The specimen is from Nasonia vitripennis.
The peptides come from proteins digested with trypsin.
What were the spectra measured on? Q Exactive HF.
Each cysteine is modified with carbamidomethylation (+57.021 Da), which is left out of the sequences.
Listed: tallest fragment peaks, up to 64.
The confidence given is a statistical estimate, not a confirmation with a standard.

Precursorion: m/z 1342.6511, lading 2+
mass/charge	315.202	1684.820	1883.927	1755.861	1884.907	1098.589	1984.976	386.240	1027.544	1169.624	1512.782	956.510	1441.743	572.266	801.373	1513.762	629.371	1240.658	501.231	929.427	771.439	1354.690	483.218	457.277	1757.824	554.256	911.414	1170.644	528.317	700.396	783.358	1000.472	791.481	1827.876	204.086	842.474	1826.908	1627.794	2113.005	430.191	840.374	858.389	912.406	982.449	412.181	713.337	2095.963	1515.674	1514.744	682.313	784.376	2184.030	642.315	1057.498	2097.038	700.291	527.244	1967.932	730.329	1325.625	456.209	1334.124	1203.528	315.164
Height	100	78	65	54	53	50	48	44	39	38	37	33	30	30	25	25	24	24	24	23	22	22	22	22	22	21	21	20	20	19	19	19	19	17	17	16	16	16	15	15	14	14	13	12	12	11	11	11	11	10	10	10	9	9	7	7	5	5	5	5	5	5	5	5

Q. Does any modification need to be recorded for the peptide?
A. No, none.

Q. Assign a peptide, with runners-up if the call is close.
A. AAATDAAQTGAAGDASNAAAANAAATAAAPAK (99%)

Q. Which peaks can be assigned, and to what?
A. y3 = 315.20 | y4 = 386.24 | y5 = 457.28 | y6 = 528.32 | y7 = 629.37 | y8 = 700.40 | y9 = 771.44 | y10 = 842.47 | y11 = 956.51 | y12 = 1027.54 | y13 = 1098.59 | y14 = 1169.62 | y15 = 1240.66 | y16 = 1354.69 | y17 = 1441.74 | y18 = 1512.78 | y19 = 1627.79 | y20 = 1684.82 | y21 = 1755.86 | y22 = 1826.91 | y23 = 1883.93 | y24 = 1984.98 | y25 = 2113.01 | y26 = 2184.03 | b4 = 315.16 | b5 = 430.19 | b6 = 501.23 | b7 = 572.27 | b9 = 801.37 | b10 = 858.39 | b11 = 929.43 | b12 = 1000.47 | b13 = 1057.50 | b18 = 1515.67 | y24-NH3 = 1967.93 | y25-NH3 = 2095.96 | b5-H2O = 412.18 | b6-H2O = 483.22 | b7-H2O = 554.26 | b8-H2O = 682.31 | b9-H2O = 783.36 | b10-H2O = 840.37 | b11-H2O = 911.41 | b11-NH3 = 912.41 | b12-H2O = 982.45 | parent-NH3++ = 1334.12

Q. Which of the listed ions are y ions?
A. y3, y4, y5, y6, y7, y8, y9, y10, y11, y12, y13, y14, y15, y16, y17, y18, y19, y20, y21, y22, y23, y24, y25 and y26.